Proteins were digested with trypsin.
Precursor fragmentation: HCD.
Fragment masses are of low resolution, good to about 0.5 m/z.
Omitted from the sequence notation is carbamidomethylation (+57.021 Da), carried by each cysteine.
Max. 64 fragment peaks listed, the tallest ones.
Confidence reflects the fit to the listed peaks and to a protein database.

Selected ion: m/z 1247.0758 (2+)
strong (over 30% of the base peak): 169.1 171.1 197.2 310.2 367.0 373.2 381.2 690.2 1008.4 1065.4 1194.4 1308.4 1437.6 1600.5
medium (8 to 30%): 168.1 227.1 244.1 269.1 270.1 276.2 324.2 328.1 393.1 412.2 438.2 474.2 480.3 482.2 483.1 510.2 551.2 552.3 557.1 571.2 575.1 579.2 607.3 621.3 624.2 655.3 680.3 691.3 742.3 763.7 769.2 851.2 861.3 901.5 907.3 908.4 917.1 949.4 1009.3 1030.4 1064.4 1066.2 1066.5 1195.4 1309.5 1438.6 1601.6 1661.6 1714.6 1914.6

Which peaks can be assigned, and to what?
[(276.2, "y2"), (373.2, "y3"), (474.2, "y4"), (690.2, "y6"), (907.3, "y8"), (1008.4, "y9"), (1065.4, "y10"), (1194.4, "y11"), (1308.4, "y12"), (1437.6, "y13"), (1600.5, "y14"), (1714.6, "y15"), (1914.6, "y17"), (171.1, "b2"), (270.1, "b3"), (367.0, "b4"), (579.2, "b6"), (571.2, "y5-H2O"), (438.2, "a5"), (551.2, "a6"), (691.3, "y6 13C"), (1009.3, "y9 13C"), (1195.4, "y11 13C"), (1309.5, "y12 13C"), (1438.6, "y13 13C"), (1601.6, "y14 13C")]

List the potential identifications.
GLVPVLAENYENEGTGCTDTPEK
Confidence: 98%

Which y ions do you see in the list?
y2, y3, y4, y6, y8, y9, y10, y11, y12, y13, y14, y15 and y17.

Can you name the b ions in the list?
b2, b3, b4 and b6.

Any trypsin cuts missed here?
Zero.